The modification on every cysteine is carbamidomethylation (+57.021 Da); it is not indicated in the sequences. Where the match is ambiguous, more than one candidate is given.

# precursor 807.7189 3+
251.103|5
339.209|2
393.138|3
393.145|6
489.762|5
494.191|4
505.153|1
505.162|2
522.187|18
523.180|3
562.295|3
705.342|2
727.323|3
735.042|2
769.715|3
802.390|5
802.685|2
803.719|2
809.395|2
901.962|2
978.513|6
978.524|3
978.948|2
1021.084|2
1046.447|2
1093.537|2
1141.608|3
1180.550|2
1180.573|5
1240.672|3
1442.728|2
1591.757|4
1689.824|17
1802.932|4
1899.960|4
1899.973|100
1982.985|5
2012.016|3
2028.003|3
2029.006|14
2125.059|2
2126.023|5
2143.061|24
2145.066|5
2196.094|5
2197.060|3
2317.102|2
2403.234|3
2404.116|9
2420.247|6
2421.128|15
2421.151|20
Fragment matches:
- y14, 1689.82
- y15, 1802.93
- y15^2, 901.96
- y16, 1899.97
- y17, 2029.01
- y18, 2143.06
- b3, 393.14
- b4, 522.19
- y17-NH3, 2012.02
- y18-H2O, 2125.06
- y18-NH3, 2126.02
- b4-NH3, 505.15
- a2, 251.10
- a4, 494.19
- prec, 2421.15
Assignment: DYNEPLPALSLMYHLSDEWK, 90%
Modifications: none; Calculated mass: 2420.1358 Da; Explained intensity: 63%; Backbone bonds with an ion: 5 of 19; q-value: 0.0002; Order taken from the database: D1-Y2, P7-K20

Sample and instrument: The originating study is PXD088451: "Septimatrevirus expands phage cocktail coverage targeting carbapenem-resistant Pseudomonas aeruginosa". Proteins were cut into peptides with trypsin. Acquisition was done on timsTOF HT.